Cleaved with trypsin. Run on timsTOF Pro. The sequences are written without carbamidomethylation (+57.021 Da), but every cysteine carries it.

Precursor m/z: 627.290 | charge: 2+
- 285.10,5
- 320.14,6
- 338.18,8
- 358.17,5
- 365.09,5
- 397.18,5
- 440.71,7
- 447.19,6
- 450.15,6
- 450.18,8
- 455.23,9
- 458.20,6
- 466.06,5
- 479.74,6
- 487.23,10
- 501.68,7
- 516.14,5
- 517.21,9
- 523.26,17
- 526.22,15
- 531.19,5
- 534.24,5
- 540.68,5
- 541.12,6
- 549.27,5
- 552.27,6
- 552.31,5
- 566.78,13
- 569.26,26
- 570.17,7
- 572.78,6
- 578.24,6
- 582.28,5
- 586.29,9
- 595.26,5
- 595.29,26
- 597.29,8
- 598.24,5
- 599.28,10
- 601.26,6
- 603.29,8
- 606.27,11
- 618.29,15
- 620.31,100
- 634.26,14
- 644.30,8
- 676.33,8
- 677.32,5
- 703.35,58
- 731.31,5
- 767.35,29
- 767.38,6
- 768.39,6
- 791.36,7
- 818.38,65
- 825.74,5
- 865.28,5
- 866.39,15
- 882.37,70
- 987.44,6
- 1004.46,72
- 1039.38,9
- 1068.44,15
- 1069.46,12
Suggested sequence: GKWDM(ox)PFNSR
Confidence: 99%
Runners-up: none
Modified residues: oxidation on M5; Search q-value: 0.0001; Residues whose order the peaks leave open: G1-K2, F7-R10
Fragment annotation: 487.23 b4, 523.26 y4, 526.22 y8-NH3^2+, 603.29 y5-NH3, 606.27 a5, 618.29 p-H2O^2+, 620.31 y5, 634.26 b5, 703.35 y6-CH4SO, 731.31 b6, 767.35 y6, 882.37 y7, 1068.44 y8